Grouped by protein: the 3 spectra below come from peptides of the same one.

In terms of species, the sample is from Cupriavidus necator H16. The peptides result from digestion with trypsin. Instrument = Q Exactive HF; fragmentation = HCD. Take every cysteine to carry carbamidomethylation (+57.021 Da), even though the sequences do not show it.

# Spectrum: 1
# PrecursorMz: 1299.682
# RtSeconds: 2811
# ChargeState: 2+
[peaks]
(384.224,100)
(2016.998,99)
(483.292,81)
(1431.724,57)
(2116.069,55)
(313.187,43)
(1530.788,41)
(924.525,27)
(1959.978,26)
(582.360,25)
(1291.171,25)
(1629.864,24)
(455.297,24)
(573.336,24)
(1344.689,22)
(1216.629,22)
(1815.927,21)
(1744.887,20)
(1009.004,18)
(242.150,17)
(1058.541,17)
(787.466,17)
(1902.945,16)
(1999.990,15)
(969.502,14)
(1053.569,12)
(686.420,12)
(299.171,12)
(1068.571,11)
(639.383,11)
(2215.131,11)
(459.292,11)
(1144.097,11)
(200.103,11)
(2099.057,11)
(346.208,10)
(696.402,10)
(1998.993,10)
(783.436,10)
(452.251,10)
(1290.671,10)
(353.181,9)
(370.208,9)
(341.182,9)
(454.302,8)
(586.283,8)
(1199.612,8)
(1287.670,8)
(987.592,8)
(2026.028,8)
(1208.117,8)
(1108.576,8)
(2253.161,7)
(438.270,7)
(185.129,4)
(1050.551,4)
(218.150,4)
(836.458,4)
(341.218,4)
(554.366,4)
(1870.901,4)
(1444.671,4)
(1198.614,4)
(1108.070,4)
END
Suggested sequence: ALQAVVGGSADVVSGAYEHTINLQAK (99%)
Explained peaks: 384.224 (b(4)) | 2016.998 (y(20)) | 483.292 (b(5)) | 1431.724 (y(13)) | 2116.069 (y(21)) | 313.187 (b(3)) | 1530.788 (y(14)) | 924.525 (y(8)) | 1959.978 (y(19)) | 582.360 (b(6)) | 1291.171 (precursor-NH3++) | 1629.864 (y(15)) | 455.297 (a(5)) | 573.336 (y(5)) | 1344.689 (y(12)) | 1216.629 (y(10)) | 1815.927 (y(17)) | 1744.887 (y(16)) | 1009.004 (y(20)++) | 242.150 (LQ internal) | 1058.541 (y(21)++) | 787.466 (y(7)) | 1902.945 (y(18)) | 1999.990 (y(20)-NH3) | 969.502 (b(11)) | 1053.569 (y(9)) | 686.420 (y(6)) | 299.171 (QAV internal) | 1068.571 (b(12)) | 639.383 (b(7)) | 2215.131 (y(22)) | 459.292 (y(4)) | 200.103 (QA internal) | 2099.057 (y(21)-NH3) | 346.208 (y(3)) | 696.402 (b(8)) | 1998.993 (y(20)-H2O) | 783.436 (b(9)) | 1290.671 (precursor-H2O++) | 1199.612 (y(10)-NH3) | 1287.670 (y(11)) | 2026.028 (b(21)) | 1108.576 (y(22)++ 13C) | 2253.161 (b(23)) | 185.129 (b(2)) | 1050.551 (b(12)-H2O) | 218.150 (y(2)) | 836.458 (b(10)-H2O) | 341.218 (INL internal) | 554.366 (a(6)) | 1198.614 (y(10)-H2O) | 1108.070 (y(22)++)

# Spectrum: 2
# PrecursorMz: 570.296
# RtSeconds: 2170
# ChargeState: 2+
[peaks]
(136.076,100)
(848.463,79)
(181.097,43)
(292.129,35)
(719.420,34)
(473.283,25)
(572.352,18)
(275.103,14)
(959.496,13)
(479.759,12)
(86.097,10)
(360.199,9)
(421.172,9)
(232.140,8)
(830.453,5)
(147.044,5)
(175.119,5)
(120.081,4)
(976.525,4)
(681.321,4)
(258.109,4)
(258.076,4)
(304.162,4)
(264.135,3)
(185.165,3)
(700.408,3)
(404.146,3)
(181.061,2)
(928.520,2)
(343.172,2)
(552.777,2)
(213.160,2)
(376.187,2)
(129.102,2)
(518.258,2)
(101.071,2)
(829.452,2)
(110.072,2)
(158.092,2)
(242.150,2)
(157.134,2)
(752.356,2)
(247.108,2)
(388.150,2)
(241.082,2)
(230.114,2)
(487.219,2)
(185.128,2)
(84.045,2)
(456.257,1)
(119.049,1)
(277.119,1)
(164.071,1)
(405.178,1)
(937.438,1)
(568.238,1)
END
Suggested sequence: YQEFVLQGR (99%)
Explained peaks: 136.076 (Imm-Y) | 848.463 (y(7)) | 292.129 (b(2)) | 719.420 (y(6)) | 473.283 (y(4)) | 572.352 (y(5)) | 275.103 (b(2)-NH3) | 959.496 (y(8)-NH3) | 479.759 (y(8)-H2O++) | 86.097 (Imm-L/I) | 360.199 (y(3)) | 421.172 (b(3)) | 232.140 (y(2)) | 830.453 (y(7)-H2O) | 175.119 (y(1)) | 120.081 (Imm-F) | 976.525 (y(8)) | 258.109 (QE internal) | 264.135 (a(2)) | 185.165 (VL-CO internal) | 404.146 (b(3)-NH3) | 343.172 (y(3)-NH3) | 213.160 (VL internal) | 376.187 (EFV internal) | 101.071 (Imm-Q) | 158.092 (y(1)-NH3) | 242.150 (LQ internal) | 230.114 (QE-CO internal) | 84.045 (Imm-E-H2O) | 456.257 (y(4)-NH3) | 277.119 (EF internal) | 405.178 (QEF internal) | 568.238 (b(4))

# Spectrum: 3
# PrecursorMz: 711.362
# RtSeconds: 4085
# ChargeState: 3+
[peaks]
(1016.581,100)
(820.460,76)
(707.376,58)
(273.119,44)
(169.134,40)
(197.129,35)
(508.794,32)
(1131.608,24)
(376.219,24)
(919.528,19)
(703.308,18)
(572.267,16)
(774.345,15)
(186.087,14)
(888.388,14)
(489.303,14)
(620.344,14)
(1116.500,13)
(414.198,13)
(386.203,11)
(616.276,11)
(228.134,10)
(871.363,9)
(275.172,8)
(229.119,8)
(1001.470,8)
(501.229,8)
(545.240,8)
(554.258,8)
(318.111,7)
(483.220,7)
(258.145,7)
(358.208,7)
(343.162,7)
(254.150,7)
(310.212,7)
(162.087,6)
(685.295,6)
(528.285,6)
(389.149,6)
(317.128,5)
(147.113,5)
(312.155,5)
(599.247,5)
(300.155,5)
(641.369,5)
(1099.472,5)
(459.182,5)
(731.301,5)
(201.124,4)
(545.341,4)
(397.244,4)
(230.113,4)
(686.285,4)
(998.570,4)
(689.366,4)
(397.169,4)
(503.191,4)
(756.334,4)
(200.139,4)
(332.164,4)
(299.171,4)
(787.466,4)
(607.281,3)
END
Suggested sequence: SGQIDAMANLDPVISMLTQK (99%)
Explained peaks: 1016.581 (y(9)) | 820.460 (y(7)) | 707.376 (y(6)) | 273.119 (b(3)) | 169.134 (PV-CO internal) | 197.129 (PV internal) | 508.794 (y(9)++) | 1131.608 (y(10)) | 376.219 (y(3)) | 919.528 (y(8)) | 703.308 (b(7)) | 572.267 (b(6)) | 774.345 (b(8)) | 186.087 (GQ internal) | 888.388 (b(9)) | 489.303 (y(4)) | 620.344 (y(5)) | 1116.500 (b(11)) | 414.198 (GQID internal) | 386.203 (b(4)) | 228.134 (NL internal) | 871.363 (b(9)-NH3) | 275.172 (y(2)) | 229.119 (ID internal) | 1001.470 (b(10)) | 501.229 (b(5)) | 554.258 (b(6)-H2O) | 318.111 (DAM internal) | 483.220 (b(5)-H2O) | 258.145 (y(2)-NH3) | 358.208 (y(3)-H2O) | 343.162 (NLD internal) | 310.212 (PVI internal) | 685.295 (b(7)-H2O) | 528.285 (PVISM internal) | 389.149 (DAMA internal) | 317.128 (MAN internal) | 147.113 (y(1)) | 312.155 (DPV internal) | 300.155 (IDA internal) | 641.369 (PVISML internal) | 1099.472 (b(11)-NH3) | 201.124 (IS internal) | 397.244 (PVIS internal) | 230.113 (TQ internal) | 686.285 (b(7)-NH3) | 998.570 (y(9)-H2O) | 689.366 (y(6)-H2O) | 756.334 (b(8)-H2O) | 200.139 (NL-CO internal) | 332.164 (ISM internal) | 299.171 (GQI internal)

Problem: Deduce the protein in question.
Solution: ABC-type transporter, periplasmic component (H16_A2383, Q0K943).

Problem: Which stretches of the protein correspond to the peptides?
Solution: ALQAVVGGSADVVSGAYEHTINLQAK (80-105), YQEFVLQGR (109-117), SGQIDAMANLDPVISMLTQK (188-207).

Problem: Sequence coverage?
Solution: They cover 55 of 347 residues (16%).